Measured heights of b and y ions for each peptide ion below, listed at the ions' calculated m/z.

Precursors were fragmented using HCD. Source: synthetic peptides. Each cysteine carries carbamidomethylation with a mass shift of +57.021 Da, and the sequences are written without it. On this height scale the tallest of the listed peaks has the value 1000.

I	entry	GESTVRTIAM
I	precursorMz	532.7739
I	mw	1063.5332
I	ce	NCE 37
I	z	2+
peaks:
150.06 = 1000 <y1>
878.48 = 836 <y8>
187.07 = 379 <b2>
221.10 = 367 <y2>
791.44 = 259 <y7>
690.40 = 246 <y6>
731.37 = 245 <b7>
591.33 = 218 <y5>
844.45 = 183 <b8>
915.49 = 141 <b9>
274.10 = 55 <b3>

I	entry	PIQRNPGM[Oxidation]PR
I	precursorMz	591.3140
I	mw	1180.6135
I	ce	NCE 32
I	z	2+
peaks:
910.46 = 1000 <b8>
609.35 = 828 <b5>
573.28 = 788 <y5>
272.17 = 749 <y2>
495.30 = 631 <b4>
455.73 = 457 <b8(2+)>
339.20 = 379 <b3>
211.14 = 329 <b2>

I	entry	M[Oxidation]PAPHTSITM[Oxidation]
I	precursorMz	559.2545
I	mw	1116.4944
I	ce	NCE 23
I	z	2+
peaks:
166.05 = 1000 <y1>
267.10 = 900 <y2>
550.24 = 711 <b5>
851.41 = 561 <b8>
952.46 = 492 <b9>
802.38 = 353 <y7>
245.10 = 227 <b2>
476.73 = 211 <b9(2+)>
873.41 = 170 <y8>
316.13 = 164 <b3>
970.47 = 127 <y9>
738.32 = 79 <b7>
380.18 = 71 <y3>
485.74 = 66 <y9(2+)>
651.29 = 63 <b6>
568.26 = 63 <y5>
426.21 = 61 <b8(2+)>
467.22 = 45 <y4>
437.21 = 39 <y8(2+)>
705.32 = 24 <y6>
369.67 = 20 <b7(2+)>
401.69 = 12 <y7(2+)>

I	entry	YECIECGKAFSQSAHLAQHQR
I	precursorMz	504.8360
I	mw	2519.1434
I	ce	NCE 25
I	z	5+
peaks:
652.31 = 1000 <y17(3+)>
293.11 = 612 <b2>
609.30 = 508 <y16(3+)>
690.01 = 295 <y18(3+)>
524.28 = 273 <y9(2+)>
639.33 = 264 <y5>
555.96 = 254 <y15(3+)>
445.24 = 233 <y7(2+)>
631.82 = 190 <y11(2+)>
705.36 = 185 <y12(2+)>
588.31 = 172 <y10(2+)>
175.12 = 139 <y1>
740.87 = 132 <y13(2+)>
568.30 = 119 <y4>
453.14 = 113 <b3>
480.76 = 105 <y8(2+)>
494.25 = 94 <y13(3+)>
303.18 = 82 <y2>
220.62 = 54 <y3(2+)>

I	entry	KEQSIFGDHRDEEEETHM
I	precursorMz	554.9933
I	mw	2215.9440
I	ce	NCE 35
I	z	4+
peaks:
656.76 = 1000 <y10(2+)>
287.12 = 999 <y2>
473.24 = 819 <b4>
816.32 = 794 <y13(2+)>
742.79 = 748 <y12(2+)>
586.32 = 595 <b5>
544.55 = 391 <y13(3+)>
150.06 = 385 <y1>
388.16 = 381 <y3>
386.20 = 232 <b3>
582.25 = 200 <y14(3+)>
258.14 = 174 <b2>
495.53 = 160 <y12(3+)>
714.28 = 141 <y11(2+)>
567.59 = 131 <b14(3+)>
646.25 = 124 <y5>
916.38 = 110 <y15(2+)>
610.60 = 102 <b15(3+)>
850.88 = 77 <b14(2+)>
517.21 = 73 <y4>
588.24 = 72 <y9(2+)>
524.57 = 71 <b13(3+)>
476.52 = 44 <y11(3+)>

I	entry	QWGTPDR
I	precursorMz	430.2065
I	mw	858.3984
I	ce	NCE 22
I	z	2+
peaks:
387.20 = 1000 <y3>
545.27 = 652 <y5>
175.12 = 91 <y1>
315.15 = 72 <b2>
488.25 = 65 <y4>
731.35 = 54 <y6>
366.18 = 27 <y6(2+)>
290.15 = 14 <y2>
244.63 = 14 <y4(2+)>
473.21 = 13 <b4>
372.17 = 6 <b3>
273.14 = 5 <y5(2+)>

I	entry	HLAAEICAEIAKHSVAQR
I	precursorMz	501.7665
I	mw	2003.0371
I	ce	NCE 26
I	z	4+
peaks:
605.34 = 1000 <y11(2+)>
522.27 = 808 <b5>
685.35 = 796 <y12(2+)>
635.35 = 474 <b6>
569.82 = 425 <y10(2+)>
457.24 = 256 <y12(3+)>
505.30 = 247 <y9(2+)>
697.37 = 175 <y6>
374.21 = 149 <y3>
448.76 = 134 <y8(2+)>
251.15 = 129 <b2>
560.32 = 121 <y5>
393.22 = 109 <b4>
494.93 = 84 <y13(3+)>
403.89 = 78 <y11(3+)>
318.18 = 77 <b6(2+)>
795.38 = 74 <b7>
585.31 = 71 <y16(3+)>
741.90 = 66 <y13(2+)>
349.19 = 63 <y6(2+)>
413.24 = 59 <y7(2+)>
398.19 = 53 <b7(2+)>
473.28 = 41 <y4>
896.51 = 39 <y8>
866.42 = 35 <b8>
825.47 = 34 <y7>
322.19 = 31 <b3>
995.46 = 29 <b9>
261.64 = 29 <b5(2+)>
806.42 = 24 <y14(2+)>
511.26 = 23 <b14(3+)>
841.94 = 21 <y15(2+)>
175.12 = 18 <y1>
380.22 = 17 <y10(3+)>
337.20 = 16 <y9(3+)>
498.23 = 16 <b9(2+)>
433.71 = 16 <b8(2+)>
482.25 = 15 <b13(3+)>
280.66 = 15 <y5(2+)>
623.00 = 14 <y17(3+)>
561.63 = 12 <y15(3+)>
1009.59 = 8 <y9>
303.18 = 7 <y2>
537.95 = 6 <y14(3+)>

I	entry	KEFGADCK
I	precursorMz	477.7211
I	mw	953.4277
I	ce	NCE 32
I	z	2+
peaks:
307.14 = 1000 <y2>
697.30 = 606 <y6>
826.34 = 333 <y7>
550.23 = 269 <y5>
648.30 = 167 <b6>
147.11 = 151 <y1>
258.14 = 141 <b2>
808.33 = 120 <b7>

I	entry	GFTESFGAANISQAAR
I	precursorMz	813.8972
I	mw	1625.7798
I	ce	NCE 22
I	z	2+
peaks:
958.51 = 1000 <y10>
830.45 = 613 <y8>
532.28 = 442 <y5>
759.41 = 428 <y7>
1105.57 = 361 <y11>
1192.61 = 279 <y12>
901.48 = 252 <y9>
711.85 = 206 <y14(2+)>
797.35 = 204 <b8>
669.29 = 183 <b6>
1095.51 = 169 <b11>
317.19 = 156 <y3>
868.38 = 149 <b9>
645.37 = 148 <y6>
445.25 = 147 <y4>
522.22 = 145 <b5>
175.12 = 141 <y1>
246.16 = 89 <y2>
661.33 = 86 <y13(2+)>
435.19 = 78 <b4>
306.14 = 77 <b3>
726.31 = 73 <b7>
982.43 = 53 <b10>
596.81 = 52 <y12(2+)>
1452.68 = 51 <b15>
1321.65 = 48 <y13>
1310.60 = 47 <b13>
1182.54 = 43 <b12>
205.10 = 30 <b2>
1381.64 = 29 <b14>
785.39 = 23 <y15(2+)>
553.29 = 18 <y11(2+)>
1422.70 = 6 <y14>